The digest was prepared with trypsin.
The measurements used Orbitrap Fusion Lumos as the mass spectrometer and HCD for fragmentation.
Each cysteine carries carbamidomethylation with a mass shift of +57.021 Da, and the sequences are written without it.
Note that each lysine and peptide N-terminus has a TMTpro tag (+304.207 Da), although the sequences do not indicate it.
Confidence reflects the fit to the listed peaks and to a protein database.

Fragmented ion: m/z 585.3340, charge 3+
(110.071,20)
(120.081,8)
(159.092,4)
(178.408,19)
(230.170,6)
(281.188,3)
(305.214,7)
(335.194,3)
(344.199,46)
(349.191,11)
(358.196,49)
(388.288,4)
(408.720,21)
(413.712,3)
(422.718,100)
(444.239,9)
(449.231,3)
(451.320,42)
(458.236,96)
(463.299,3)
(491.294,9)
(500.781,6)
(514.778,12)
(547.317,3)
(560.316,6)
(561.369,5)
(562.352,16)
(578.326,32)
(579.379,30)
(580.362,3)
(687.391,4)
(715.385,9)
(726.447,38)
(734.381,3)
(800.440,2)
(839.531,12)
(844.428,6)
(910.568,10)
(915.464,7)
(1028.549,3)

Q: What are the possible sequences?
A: WSHEALFQK (very strong)

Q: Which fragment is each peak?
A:
422.718 b4++
458.236 b5++
358.196 b3++
451.320 y1
726.447 y3
578.326 b2
579.379 y2
110.071 imm(H)
562.352 y2-NH3
839.531 y4
514.778 b6++
349.191 b3-H2O++
910.568 y5
715.385 b3
491.294 b1
120.081 imm(F)
915.464 b5
305.214 intact tag
560.316 b2-H2O
844.428 b4
561.369 y2-H2O
159.092 imm(W)
687.391 a3
449.231 b5-H2O++
1028.549 b6
413.712 b4-H2O++
463.299 a1

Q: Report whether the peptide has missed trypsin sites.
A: No.

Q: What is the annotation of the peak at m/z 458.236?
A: m/z 458.236 = b5++; the first 5 residues (WSHEA), charge 2+.

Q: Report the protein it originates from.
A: Galectin-3-binding protein (LGALS3BP, Q08380), residues 367 to 375.

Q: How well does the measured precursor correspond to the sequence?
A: The expected m/z is 585.3342, making the error -0.4 ppm.